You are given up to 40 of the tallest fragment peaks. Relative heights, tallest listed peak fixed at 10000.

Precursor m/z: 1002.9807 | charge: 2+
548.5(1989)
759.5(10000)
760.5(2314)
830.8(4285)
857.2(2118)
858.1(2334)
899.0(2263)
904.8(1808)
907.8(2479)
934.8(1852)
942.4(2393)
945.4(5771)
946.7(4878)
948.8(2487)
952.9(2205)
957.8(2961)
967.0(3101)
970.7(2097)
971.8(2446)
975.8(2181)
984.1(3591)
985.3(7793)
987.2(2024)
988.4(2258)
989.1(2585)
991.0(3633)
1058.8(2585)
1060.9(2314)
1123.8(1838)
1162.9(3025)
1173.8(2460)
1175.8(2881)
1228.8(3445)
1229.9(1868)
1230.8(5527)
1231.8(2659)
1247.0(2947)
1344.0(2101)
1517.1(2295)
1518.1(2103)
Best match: SSSSIAELGDLDAPNPEFR
Estimated confidence: 0.90
Not ruled out: none
Mods: none
Monoisotopic mass: 2003.9436 Da
Mass error: +1.6 ppm
Cleavages seen: 7 of 18
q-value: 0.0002
Protein match: BAHD family acyltransferase, clade V (BAHDe15-1, D8QVD2)
Neutral mass: 2003.947 Da
Explained peaks: y4 548.5, y6 759.5, y7 830.8, y8 945.4, y9 1058.8, y10 1173.8, y11 1230.8, b11 1060.9, b12 1175.8, b13 1247.0, b13-H2O 1228.8, y12 or b14 1344.0, y6 iso1 760.5, b13-H2O iso1 1229.9, y11 iso1 1231.8

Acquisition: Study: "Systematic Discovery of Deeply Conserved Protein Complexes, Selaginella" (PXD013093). Organism of origin: Selaginella moellendorffii. Sample conditions: run type: fraction series; material: green tissue; extract: native protein extract, size exclusion chromatography; fraction: SEC fraction 12. Digested with trypsin. The peptides were measured on Orbitrap Fusion Lumos. Expect fragment mass errors of up to 0.5 m/z.